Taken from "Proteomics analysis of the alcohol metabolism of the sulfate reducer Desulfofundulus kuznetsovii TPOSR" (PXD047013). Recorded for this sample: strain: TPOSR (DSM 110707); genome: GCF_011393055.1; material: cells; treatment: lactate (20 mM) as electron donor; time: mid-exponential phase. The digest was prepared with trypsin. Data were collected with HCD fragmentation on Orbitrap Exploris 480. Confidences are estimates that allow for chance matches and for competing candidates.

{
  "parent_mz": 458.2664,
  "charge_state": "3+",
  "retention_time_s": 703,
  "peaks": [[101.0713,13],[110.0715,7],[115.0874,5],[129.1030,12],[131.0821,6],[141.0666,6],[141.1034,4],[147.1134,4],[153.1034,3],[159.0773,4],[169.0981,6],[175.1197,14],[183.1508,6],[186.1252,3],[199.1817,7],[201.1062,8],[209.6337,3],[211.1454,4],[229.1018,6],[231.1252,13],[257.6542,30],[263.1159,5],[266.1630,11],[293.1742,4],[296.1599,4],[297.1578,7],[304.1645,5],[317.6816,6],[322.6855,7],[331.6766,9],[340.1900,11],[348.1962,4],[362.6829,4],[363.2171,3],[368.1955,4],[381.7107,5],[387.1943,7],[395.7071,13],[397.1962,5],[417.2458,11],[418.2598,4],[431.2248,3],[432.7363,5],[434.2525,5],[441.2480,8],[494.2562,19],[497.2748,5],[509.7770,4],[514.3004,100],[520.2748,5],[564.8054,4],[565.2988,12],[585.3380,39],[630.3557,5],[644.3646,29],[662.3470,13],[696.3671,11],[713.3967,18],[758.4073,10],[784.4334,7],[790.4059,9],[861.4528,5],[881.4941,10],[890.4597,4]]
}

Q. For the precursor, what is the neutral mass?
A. 1371.777 Da, which is the difference m/z − 1.00728 multiplied by 3.

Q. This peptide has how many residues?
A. Its length is 11 residues.

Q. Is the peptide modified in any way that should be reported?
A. The answer is no.

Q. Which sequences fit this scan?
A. LLQKEETLDRK (probable)

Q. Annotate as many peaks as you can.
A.
101.0713 immonium Q
129.1030 y1-H2O+
147.1134 y1+
199.1817 a2+
257.6542 y4-NH3++
266.1630 y4++
340.1900 y8+++
509.7770 y8++
514.3004 y4-NH3+
564.8054 y9-H2O++
565.2988 y9-NH3++
630.3557 y10++
890.4597 y7+